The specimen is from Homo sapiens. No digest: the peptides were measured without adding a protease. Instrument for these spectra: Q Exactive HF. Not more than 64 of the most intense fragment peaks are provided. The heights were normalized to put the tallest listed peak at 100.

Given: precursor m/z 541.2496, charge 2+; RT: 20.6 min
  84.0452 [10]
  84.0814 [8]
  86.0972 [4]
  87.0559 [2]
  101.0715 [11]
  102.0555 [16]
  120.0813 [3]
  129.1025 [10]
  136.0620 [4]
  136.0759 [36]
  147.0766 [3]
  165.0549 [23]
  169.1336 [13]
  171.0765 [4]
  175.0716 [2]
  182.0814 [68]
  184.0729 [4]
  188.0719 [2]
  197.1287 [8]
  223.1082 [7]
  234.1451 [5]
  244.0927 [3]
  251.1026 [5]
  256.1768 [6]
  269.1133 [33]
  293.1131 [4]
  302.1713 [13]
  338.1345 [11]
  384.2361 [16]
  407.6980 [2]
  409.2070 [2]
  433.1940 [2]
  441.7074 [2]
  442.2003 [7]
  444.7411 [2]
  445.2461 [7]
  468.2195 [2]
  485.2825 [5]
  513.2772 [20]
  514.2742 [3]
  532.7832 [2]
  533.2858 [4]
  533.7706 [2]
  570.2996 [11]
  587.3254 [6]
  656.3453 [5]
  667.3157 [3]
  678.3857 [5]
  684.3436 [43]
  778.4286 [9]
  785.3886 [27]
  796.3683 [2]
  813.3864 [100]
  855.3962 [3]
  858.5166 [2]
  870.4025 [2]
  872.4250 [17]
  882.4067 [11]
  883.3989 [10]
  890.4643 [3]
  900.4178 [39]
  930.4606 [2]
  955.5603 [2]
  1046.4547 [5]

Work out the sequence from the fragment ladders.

The precursor at m/z 541.2496 with charge 2+ has a neutral mass of 1080.485 Da.

Here is the b series, read from the N-terminus and starting from a proton (1.007):
b2 256.1768: +255.1695 = a gap, perhaps R + V
b3 384.2361: +128.0593 = Q
b4 513.2772: +129.0411 = E
b5 570.2996: +57.0224 = G
b6 684.3436: +114.0440 = N
b7 813.3864: +129.0428 = E
b8 900.4178: +87.0314 = S
The last b ion falls 163.06 short of MH+ minus water, which corresponds to Y

Sequence with mass gaps: (255.1695 Da)QEGNESY.

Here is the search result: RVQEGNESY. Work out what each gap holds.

RV weighs 255.170, for the gap of 255.1695.
The whole peptide comes to 1080.484 Da, against 1080.485 measured.

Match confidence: very high, 99%
Peak assignments:
  182.08 y1
  269.11 y2
  256.18 b2
  384.24 b3
  513.28 b4
  570.30 b5
  684.34 b6
  813.39 b7
  900.42 b8
  251.10 y2-H2O
  667.32 b6-NH3
  882.41 b8-H2O
  883.40 b8-NH3
  441.71 b8-H2O^2
  442.20 b8-NH3^2
  485.28 a4
  656.35 a6
  785.39 a7
  872.43 a8
  244.09 internal NE
  84.05 imm E-H2O
  87.06 imm N
  101.07 imm Q
  102.06 imm E
  136.08 imm Y